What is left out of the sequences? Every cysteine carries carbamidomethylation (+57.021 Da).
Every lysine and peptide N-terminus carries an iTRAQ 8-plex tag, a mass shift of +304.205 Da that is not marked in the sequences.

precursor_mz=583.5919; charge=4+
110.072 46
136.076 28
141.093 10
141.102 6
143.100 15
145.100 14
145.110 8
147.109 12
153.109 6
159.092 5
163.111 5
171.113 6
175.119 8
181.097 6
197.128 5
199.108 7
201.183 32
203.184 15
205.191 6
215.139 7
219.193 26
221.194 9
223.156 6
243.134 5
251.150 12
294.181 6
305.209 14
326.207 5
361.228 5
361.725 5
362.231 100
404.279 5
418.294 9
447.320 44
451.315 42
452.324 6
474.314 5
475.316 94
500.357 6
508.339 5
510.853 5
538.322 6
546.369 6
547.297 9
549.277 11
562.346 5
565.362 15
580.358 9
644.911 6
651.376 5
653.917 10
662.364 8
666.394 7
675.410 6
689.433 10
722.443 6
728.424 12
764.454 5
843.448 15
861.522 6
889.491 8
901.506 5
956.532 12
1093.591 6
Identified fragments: y1 (451.32), y2 (565.36), y3 (728.42), y4 (843.45), y5 (956.53), y6 (1093.59), y6++ (547.30), b1 (362.23), b2 (475.32), a2 (447.32), internal PT-CO (171.11), internal PT-H2O (181.10), internal TL-H2O (197.13), internal PT (199.11), internal TL (215.14), internal LH-CO (223.16), internal LE (243.13), internal LH (251.15), immonium H (110.07), immonium Y (136.08), intact tag (305.21)
Leading candidate: GLPPTLLELHLDYNK [99%]
Modified residues: only the fixed ones | Formula: C94[13C]14H175N25[15N]2O29 | Error: -3.2 ppm | Explained intensity: 58% | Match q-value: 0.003 | Protein match: Asporin (ASPN, Q9BXN1) | Taxon: Homo sapiens | Stretches of unproven order: P3-L9

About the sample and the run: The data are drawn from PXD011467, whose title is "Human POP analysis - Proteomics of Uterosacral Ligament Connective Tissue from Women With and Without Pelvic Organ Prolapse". Sample organism: Homo sapiens. Recorded for this sample: material: uterosacral ligament connective tissue. Protease for the digest: trypsin. Recorded on Q Exactive.